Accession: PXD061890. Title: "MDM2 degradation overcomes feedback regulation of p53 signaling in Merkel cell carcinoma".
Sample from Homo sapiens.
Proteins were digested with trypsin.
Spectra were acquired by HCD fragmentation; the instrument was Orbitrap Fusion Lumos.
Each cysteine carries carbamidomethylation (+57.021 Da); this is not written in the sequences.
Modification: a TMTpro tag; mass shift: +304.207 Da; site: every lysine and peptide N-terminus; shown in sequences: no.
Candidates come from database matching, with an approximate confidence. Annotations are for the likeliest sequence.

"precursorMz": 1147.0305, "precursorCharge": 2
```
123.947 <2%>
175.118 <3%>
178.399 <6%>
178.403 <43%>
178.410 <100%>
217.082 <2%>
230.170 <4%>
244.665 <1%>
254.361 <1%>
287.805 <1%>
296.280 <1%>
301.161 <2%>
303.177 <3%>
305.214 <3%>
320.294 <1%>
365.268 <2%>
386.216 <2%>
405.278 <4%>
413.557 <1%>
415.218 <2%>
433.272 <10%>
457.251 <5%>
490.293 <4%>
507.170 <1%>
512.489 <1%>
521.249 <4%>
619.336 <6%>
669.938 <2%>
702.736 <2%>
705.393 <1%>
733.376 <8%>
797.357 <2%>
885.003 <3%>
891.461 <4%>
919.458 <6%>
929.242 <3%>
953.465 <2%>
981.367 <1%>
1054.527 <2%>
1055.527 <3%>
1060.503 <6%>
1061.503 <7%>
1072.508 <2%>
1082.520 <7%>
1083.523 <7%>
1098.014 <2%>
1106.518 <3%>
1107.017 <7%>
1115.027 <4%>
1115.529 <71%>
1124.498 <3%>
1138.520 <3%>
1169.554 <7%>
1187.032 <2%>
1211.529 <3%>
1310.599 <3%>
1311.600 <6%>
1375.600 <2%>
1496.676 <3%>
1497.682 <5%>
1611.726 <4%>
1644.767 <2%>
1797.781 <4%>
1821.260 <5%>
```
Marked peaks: {"y1": 175.118, "y3": 303.177, "intact tag": 305.214, "y4-CH4SO": 386.216, "a1": 405.278, "b1": 433.272, "y5-CH4SO": 457.251, "b2": 490.293, "y5": 521.249, "b3": 619.336, "b4": 733.376, "y7": 797.357, "a5": 891.461, "b5": 919.458, "a6": 1054.527, "a6 13C": 1055.527, "y10-CH4SO": 1060.503, "y10-CH4SO 13C": 1061.503, "b6": 1082.520, "b6 13C": 1083.523, "prec-CH4SO 2+": 1115.027, "y10": 1124.498, "prec-NH3 2+": 1138.520, "b7": 1169.554, "y11": 1211.529, "y12-CH4SO": 1310.599, "y13-CH4SO": 1496.676}
Ranking: {"QGENWYSPTEFEAM[Oxidation]AGR": 0.99}
Modifications: oxidation on M14; Formula: C94[13C]7H146N24[15N]2O33S; Calculated mass: 2292.0442 Da; Share of listed intensity explained: 29%; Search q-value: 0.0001; Taxon: Homo sapiens; Order taken from the database: P8-E10, F11-E12, A13-M14, A15-G16